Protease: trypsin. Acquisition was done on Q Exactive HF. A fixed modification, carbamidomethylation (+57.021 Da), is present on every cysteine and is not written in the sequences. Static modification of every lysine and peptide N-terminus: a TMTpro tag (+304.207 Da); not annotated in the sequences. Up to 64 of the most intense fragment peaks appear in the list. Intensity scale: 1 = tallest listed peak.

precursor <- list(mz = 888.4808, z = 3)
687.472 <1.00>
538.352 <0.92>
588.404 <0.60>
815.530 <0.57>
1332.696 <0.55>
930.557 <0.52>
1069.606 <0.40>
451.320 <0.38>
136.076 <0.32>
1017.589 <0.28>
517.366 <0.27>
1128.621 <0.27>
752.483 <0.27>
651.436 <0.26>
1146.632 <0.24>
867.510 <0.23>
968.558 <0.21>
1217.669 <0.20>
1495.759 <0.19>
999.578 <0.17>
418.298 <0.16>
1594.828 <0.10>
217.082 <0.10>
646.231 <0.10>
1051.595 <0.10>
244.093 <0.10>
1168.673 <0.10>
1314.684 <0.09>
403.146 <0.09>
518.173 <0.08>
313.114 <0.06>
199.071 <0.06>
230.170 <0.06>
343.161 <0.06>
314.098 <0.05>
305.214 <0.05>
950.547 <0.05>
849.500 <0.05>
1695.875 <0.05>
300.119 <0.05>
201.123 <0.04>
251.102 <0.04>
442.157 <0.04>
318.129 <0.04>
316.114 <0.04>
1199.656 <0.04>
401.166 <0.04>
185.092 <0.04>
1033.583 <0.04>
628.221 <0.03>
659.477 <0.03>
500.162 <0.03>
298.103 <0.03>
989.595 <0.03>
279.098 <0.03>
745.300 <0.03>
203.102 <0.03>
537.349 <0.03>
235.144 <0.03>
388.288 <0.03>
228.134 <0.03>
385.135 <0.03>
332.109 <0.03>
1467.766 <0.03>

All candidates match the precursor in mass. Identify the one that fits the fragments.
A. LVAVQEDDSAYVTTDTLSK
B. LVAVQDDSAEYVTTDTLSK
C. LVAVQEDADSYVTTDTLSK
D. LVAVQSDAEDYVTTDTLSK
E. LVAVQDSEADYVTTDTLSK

(E)
b and y ions matched to peaks: 17 for A, 18 for B, 17 for C, 19 for D and 21 for E.

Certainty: 0.99
Peak identities: immonium Y 136.076, int(TT-H2O) 185.092, int(SE-H2O) 199.071, int(VT) 201.123, int(TT) 203.102, int(SE) 217.082, int(VQ) 228.134, int(QD) 244.093, int(DY-CO) 251.102, int(DY) 279.098, int(EAD-H2O) 298.103, int(TTD-H2O) 300.119, intact tag 305.214, int(DSE-H2O) 314.098, int(EAD) 316.114, int(TTD) 318.129, int(DSE) 332.109, int(VQD) 343.161, int(DSEA) 403.146, b1 418.298, y1 451.320, b2 517.366, y2 538.352, b3 588.404, y3 651.436, a4 659.477, b4 687.472, y4 752.483, b5 815.530, y5-H2O 849.500, y5 867.510, b6 930.557, y6-H2O 950.547, y6 968.558, a7 989.595, b7-H2O 999.578, b7 1017.589, y7-H2O 1051.595, y7 1069.606, b8-H2O 1128.621, b8 1146.632, y8 1168.673, b9-H2O 1199.656, b9 1217.669, b10-H2O 1314.684, b10 1332.696, a11 1467.766, b11 1495.759, b12 1594.828, b13 1695.875